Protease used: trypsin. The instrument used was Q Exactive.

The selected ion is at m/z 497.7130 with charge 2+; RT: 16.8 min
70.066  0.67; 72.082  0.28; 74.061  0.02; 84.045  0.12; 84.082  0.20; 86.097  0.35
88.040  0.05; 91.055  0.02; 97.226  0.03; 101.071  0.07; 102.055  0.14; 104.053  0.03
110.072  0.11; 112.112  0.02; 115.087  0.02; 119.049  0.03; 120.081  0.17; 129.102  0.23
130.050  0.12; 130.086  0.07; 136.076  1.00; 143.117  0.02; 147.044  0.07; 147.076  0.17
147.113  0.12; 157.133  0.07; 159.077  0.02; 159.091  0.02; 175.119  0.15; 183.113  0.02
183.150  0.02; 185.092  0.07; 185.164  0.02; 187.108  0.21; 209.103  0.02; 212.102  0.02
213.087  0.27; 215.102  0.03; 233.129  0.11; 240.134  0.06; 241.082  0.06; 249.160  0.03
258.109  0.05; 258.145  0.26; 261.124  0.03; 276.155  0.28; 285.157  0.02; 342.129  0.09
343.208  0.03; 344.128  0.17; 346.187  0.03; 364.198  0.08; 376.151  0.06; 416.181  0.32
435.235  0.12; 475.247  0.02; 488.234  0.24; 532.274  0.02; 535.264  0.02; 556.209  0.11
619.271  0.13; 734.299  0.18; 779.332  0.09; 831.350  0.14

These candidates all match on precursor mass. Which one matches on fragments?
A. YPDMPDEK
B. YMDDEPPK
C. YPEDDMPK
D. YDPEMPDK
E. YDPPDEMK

Option A, YPDMPDEK.

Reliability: 0.99
Fragment matches: 147.11 [y1]; 276.16 [y2]; 488.23 [y4]; 619.27 [y5]; 734.30 [y6]; 831.35 [y7]; 416.18 [y7^2+]; 261.12 [b2]; 376.15 [b3]; 129.10 [y1-18]; 130.09 [y1-17]; 258.15 [y2-18]; 233.13 [a2]; 185.09 [internal PD-28]; 213.09 [internal PD]; 342.13 [internal PDE]; 344.13 [internal PDM]; 556.21 [internal PDMPD]; 70.07 [imm P]; 84.05 [imm E-18]; 84.08 [imm K-17]; 88.04 [imm D]; 102.06 [imm E]; 104.05 [imm M]; 136.08 [imm Y]